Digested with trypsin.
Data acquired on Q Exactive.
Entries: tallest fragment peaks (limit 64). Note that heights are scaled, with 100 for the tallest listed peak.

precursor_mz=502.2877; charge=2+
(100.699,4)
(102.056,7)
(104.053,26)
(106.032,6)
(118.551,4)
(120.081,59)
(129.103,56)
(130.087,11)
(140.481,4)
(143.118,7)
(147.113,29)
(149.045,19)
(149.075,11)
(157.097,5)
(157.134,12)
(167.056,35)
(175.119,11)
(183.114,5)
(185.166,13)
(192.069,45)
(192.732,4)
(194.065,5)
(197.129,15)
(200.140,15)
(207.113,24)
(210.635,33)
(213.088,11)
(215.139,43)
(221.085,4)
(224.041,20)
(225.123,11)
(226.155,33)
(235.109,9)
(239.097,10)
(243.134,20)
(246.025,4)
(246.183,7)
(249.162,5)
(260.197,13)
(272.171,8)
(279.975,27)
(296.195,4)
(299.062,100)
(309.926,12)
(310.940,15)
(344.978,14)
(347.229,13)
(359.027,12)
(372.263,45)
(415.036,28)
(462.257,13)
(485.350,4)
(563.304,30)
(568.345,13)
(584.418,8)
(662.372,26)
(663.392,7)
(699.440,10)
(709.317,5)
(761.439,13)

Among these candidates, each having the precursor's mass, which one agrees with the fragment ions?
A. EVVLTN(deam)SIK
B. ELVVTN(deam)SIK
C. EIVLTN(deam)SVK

ELVVTN(deam)SIK, choice B.

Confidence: high
Annotated peaks: {"y1": 147.113, "y2": 260.197, "y3": 347.229, "y4": 462.257, "y5": 563.304, "y6": 662.372, "y7": 761.439, "b2": 243.134, "y1-H2O": 129.103, "y1-NH3": 130.087, "b2-H2O": 225.123, "a1": 102.056, "a2": 215.139}